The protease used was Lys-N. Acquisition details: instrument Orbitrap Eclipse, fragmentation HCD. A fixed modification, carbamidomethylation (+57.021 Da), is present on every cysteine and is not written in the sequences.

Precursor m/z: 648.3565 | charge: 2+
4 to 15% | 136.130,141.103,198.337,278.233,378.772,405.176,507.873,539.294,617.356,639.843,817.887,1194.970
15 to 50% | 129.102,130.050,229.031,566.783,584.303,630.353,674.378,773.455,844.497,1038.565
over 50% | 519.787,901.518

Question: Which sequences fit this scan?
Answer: KEHGAVAVERVT (firm, 99%)

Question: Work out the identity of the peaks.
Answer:
mz,ion
519.787,y10 2+
539.294,b10 2+
584.303,y11 2+
639.843,precursor-NH3 2+
674.378,y6
773.455,y7
844.497,y8
901.518,y9
1038.565,y10

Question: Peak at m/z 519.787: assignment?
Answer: m/z: 519.787 | Ion: y10 2+ | Description: the last 10 residues (HGAVAVERVT), charge 2+

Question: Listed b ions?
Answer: b10.